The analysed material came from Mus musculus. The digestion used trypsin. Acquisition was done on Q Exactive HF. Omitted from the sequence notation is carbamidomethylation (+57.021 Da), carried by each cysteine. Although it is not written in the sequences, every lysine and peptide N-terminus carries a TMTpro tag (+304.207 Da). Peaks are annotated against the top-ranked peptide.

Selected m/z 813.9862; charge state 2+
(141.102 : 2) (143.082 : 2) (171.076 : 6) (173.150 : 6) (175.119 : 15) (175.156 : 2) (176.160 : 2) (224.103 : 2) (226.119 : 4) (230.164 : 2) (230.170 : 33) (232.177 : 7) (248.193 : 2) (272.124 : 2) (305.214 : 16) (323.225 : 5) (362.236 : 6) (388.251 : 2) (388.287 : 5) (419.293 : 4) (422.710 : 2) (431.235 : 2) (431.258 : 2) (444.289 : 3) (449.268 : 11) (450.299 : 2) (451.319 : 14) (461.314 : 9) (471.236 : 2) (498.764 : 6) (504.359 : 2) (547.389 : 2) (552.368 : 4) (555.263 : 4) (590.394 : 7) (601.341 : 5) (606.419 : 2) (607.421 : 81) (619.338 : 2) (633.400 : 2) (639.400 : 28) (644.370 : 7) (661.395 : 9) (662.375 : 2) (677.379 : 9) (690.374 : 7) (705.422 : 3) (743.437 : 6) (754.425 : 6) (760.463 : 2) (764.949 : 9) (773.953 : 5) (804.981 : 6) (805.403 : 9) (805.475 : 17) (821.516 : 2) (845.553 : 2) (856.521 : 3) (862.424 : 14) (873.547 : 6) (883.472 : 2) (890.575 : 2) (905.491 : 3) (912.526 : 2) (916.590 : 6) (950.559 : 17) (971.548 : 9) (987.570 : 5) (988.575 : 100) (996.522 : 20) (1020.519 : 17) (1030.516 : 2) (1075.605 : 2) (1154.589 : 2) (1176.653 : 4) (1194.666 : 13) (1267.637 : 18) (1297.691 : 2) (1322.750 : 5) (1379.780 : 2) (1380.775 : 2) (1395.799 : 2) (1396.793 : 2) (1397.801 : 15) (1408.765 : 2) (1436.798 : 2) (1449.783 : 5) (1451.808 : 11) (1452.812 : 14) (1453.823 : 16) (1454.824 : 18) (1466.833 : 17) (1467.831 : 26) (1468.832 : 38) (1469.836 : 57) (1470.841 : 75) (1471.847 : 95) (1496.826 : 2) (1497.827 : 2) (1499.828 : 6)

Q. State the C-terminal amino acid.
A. Lysine, K.

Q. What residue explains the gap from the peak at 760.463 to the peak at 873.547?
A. Observed difference: 113.084. Matching residue: leucine or isoleucine (L/I). Residue mass: 113.084.

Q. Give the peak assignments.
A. 451.319: y1 +K, 552.368: y2 +T, 639.400: y3 +S, 754.425: y4 +D, 461.314: b1 +R, 661.395: b3 +AE, 760.463: b4 +V, 873.547: b5 +L, 988.575: b6 +D, 1075.605: b7 +S, 1176.653: b8 +T, 644.370: b3-NH3, 743.437: b4-NH3, 856.521: b5-NH3, 971.548: b6-NH3, 504.359: a2, 633.400: a3, 845.553: a5, 804.981: prec-H2O^2, 805.475: prec-NH3^2, 305.214: tag ion

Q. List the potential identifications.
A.
1. RAEVLDSTK (99%)

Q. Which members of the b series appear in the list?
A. b1, b3, b4, b5, b6, b7 and b8.

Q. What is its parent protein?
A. Cytochrome b-c1 complex subunit Rieske, mitochondrial (Uqcrfs1, Q9CR68), residues 93 to 101.

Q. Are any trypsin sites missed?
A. Cleavage was missed after R1, for a total of 1.

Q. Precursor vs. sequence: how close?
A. The mass error is -1.2 ppm, as the calculated m/z is 813.9872.